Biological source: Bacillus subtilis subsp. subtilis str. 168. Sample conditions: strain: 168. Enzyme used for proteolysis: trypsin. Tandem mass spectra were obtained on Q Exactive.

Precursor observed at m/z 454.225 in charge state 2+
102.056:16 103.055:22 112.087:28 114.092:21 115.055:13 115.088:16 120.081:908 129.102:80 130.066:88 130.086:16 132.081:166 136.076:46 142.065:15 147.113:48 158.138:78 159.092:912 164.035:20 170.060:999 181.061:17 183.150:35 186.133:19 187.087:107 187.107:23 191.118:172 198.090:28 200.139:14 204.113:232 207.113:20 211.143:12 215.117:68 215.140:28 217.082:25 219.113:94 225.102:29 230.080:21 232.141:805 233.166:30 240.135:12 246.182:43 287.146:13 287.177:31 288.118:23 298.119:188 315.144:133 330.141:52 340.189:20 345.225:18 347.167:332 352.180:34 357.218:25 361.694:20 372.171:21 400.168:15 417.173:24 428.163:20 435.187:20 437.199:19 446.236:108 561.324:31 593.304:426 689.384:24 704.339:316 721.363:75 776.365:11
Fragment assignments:
m/z 232.141: y2 +GR
m/z 347.167: y3 +N(deam)
m/z 446.236: y4 +V
m/z 593.304: y5 +F
m/z 721.363: y6 +Q
m/z 315.144: b2 +WQ
m/z 215.117: y2-NH3
m/z 330.141: y3-NH3
m/z 704.339: y6-NH3
m/z 298.119: b2-NH3
m/z 112.087: Imm-R-NH3
m/z 120.081: Imm-F
m/z 159.092: Imm-W
Likeliest peptide: WQFVN(deam)GR
Est. probability: 99%
Modified residues: deamidation on N5; Explained intensity: 59%; Bond coverage: 5 of 6; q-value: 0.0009; Protein: 2-succinyl-5-enolpyruvyl-6-hydroxy-3-cyclohexene-1-carboxylate synthase (menD, P23970); Species: Bacillus subtilis; Neutral mass: 906.435 Da